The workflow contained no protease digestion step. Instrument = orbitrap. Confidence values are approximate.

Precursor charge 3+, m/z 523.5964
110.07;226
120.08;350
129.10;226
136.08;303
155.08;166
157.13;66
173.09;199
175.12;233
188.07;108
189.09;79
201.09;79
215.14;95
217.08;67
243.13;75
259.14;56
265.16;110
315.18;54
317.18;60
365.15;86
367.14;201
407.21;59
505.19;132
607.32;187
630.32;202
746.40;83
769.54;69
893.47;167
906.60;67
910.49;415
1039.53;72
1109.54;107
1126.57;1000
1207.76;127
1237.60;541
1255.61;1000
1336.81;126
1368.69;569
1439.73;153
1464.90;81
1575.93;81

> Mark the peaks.
175.12,y1
407.21,y3
607.32,y5
910.49,y7
1039.53,y8
1126.57,y9
1255.61,y10
1368.69,y11
1439.73,y12
201.09,b2
259.14,y2-NH3
746.40,y6-NH3
893.47,y7-NH3
1109.54,y9-NH3
1237.60,y10-H2O
173.09,a2
189.09,int(ES-CO)
215.14,int(LE-CO)
217.08,int(ES)
243.13,int(LE)
120.08,imm. F

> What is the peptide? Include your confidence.
1. EALESEFRSLMTR, probability 99%

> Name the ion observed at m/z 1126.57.
That's y9 at m/z 1126.57, in other words the last 9 residues (SEFRSLMTR), charge 1+.

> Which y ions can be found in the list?
y1, y3, y5, y7, y8, y9, y10, y11 and y12.

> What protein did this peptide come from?
Exocyst complex component 7 (EXOC7, Q9UPT5), residues 148 to 160.